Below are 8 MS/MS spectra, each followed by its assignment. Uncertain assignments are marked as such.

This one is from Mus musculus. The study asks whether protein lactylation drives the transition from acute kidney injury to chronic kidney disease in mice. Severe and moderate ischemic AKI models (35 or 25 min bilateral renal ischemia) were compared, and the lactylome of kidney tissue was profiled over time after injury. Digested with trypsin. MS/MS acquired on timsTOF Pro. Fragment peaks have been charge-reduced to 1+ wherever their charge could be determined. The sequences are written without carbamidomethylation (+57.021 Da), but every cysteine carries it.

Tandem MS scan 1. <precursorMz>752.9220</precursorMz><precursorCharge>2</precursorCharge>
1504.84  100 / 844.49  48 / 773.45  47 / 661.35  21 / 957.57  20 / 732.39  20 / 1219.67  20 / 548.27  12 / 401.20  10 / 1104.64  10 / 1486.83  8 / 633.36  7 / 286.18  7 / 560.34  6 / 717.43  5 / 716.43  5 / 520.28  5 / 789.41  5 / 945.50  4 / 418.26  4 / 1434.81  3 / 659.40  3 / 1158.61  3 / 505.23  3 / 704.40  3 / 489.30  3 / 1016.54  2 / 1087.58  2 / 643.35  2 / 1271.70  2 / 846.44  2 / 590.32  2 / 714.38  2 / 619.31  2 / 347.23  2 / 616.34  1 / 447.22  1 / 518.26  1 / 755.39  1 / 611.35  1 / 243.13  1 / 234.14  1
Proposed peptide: K(+86.04)AFDLQQILQSK (outside chance); alternatively K(+86.04)ADFLQQILQSK (outside chance)
These differ by one swap of neighbours.
Matched peaks for the leading candidate:
precursor 1504.84
y7 844.49
b5 661.35
y8 957.57
y10 1219.67
b4 548.27
a5 633.36
b2 286.18
y6 716.43
a4 520.28
b6 789.41
b5-H2O 643.35
b10 1271.70
internal AFDL 447.22
y2 234.14

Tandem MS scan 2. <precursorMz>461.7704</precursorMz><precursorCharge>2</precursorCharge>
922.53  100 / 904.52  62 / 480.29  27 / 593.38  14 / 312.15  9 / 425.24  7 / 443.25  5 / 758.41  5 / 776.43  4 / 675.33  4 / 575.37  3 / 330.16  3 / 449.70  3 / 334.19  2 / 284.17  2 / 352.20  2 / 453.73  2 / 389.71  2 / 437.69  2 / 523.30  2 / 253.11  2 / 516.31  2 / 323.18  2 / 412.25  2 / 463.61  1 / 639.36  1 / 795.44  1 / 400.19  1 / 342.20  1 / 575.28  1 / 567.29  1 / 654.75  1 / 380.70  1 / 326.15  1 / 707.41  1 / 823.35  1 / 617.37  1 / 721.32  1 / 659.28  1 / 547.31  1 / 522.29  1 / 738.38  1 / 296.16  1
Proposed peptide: EK(+72.02)LPVHK (outside chance); alternatively EK(+72.02)IPVHK (outside chance)
The sequence fits with Ile and with Leu.
Matched peaks for the leading candidate:
precursor 922.53
y4 480.29
y5 593.38
b2-H2O 312.15
b3-H2O 425.24
b3 443.25
b6-H2O 758.41
b6 776.43
b2 330.16
internal PVH 334.19
y2 284.17
b5 639.36
b4-H2O 522.29

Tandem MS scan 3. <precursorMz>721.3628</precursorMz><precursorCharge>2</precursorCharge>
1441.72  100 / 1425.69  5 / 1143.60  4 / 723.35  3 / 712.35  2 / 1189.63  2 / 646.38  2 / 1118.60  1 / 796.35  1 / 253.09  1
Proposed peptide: DHATEELGDLK(+86.04)K (outside chance)
Matched peaks:
precursor 1441.72
precursor-H2O 2+ 712.35
y10 1189.63
y5 646.38
y9 1118.60
b7 796.35
b2 253.09

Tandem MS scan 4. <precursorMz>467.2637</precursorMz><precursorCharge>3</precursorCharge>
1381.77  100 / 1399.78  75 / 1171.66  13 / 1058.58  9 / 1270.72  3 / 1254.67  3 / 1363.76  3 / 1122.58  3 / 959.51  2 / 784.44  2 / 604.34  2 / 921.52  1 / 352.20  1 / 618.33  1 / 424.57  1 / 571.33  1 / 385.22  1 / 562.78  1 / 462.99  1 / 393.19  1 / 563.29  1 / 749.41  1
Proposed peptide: EVIHK(+86.04)HFYLK (outside chance)
Matched peaks:
precursor 1399.78
y8 1171.66
y7 1058.58
y9 1270.72
b8-H2O 1122.58
b7-H2O 959.51
y6 921.52
b9-H2O 2+ 618.33

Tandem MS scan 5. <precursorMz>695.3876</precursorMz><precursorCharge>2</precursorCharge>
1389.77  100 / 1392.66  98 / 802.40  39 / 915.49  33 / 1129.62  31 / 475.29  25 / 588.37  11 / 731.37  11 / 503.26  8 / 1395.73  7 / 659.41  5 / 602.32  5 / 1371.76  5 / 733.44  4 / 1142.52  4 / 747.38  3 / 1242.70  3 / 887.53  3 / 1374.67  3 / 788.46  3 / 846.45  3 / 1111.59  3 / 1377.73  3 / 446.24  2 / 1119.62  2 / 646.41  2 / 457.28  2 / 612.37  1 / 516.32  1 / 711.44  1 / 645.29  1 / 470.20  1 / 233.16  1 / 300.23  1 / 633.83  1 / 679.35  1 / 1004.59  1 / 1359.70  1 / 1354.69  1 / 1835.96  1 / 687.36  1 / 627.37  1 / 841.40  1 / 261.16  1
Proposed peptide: FLK(+86.04)IAEVGAGGNK (probable)
Mods: hydroxyisobutyrylation on K3; Protein: Transcriptional activator protein Pur-alpha (Pura, P42669); Stretches of unproven order: A9-G11, N12-K13
Matched peaks:
precursor 1389.77
y9 802.40
y10 915.49
b11 1129.62
b3 475.29
b4 588.37
y8 731.37
y6 503.26
b5 659.41
y7 602.32
y12 1242.70
b7 887.53
b6 788.46
y5 446.24
b3-H2O 457.28
a2 233.16
b2 261.16

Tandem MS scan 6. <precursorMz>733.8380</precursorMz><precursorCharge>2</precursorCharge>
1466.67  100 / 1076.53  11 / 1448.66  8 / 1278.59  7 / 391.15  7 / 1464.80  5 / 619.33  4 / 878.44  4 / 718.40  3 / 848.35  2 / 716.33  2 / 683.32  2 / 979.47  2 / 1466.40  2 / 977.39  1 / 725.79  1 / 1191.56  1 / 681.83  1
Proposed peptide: TSSDPTCVEK(+86.04)EK (probable)
Mods: hydroxyisobutyrylation on K10; Protein: Exportin-1 (Xpo1, Q6P5F9); Stretches of unproven order: K10-K12
Matched peaks:
precursor 1466.67
y8 1076.53
y10 1278.59
b4 391.15
y4 619.33
y6 878.44
y5 718.40
b8 848.35
y11 2+ 683.32
y7 979.47
b9 977.39
y9 1191.56

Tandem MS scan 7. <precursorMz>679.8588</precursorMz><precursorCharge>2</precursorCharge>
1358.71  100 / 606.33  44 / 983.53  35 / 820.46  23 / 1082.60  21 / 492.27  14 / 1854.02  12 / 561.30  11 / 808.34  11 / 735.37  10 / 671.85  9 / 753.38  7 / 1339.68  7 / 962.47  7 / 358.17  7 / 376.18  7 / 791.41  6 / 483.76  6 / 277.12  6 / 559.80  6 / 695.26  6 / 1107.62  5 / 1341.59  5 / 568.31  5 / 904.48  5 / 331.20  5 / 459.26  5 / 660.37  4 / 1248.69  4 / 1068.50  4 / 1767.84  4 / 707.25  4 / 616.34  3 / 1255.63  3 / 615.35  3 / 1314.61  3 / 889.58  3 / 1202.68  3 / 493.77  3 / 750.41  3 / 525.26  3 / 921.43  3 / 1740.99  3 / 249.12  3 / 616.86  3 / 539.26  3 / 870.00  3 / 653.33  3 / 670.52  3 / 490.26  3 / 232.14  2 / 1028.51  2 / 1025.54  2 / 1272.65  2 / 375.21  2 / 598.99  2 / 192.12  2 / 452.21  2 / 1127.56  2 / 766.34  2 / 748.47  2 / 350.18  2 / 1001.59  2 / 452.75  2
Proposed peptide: EFVYK(+86.04)FQVGR (probable)
Mods: hydroxyisobutyrylation on K5; Protein: FERRY endosomal RAB5 effector complex subunit 3 (Ferry3, Q91YN0); Stretches of unproven order: E1-F2, G9-R10
Matched peaks:
precursor 1358.71
y5 606.33
y7 983.53
y6 820.46
y8 1082.60
y7 2+ 492.27
b5-H2O 735.37
b5 753.38
b3-H2O 358.17
b3 376.18
y7-NH3 2+ 483.76
b2 277.12
y3 331.20
y4 459.26
internal YK(+86.04)F 525.26
a2 249.12
internal YK(+86.04)FQ 653.33
internal K(+86.04)FQ 490.26
y2 232.14
b7 1028.51
b8 1127.56

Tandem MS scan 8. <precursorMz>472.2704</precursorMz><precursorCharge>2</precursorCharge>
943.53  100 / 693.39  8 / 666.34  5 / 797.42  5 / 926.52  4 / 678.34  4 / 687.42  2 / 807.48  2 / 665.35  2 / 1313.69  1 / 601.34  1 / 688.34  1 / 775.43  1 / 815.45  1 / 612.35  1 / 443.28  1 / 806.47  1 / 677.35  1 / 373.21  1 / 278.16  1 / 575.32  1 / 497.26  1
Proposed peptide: HIK(+86.04)FGQK (uncertain)
Matched peaks:
precursor 943.53
y5 693.39
b6 797.42
b4 612.35
y6 806.47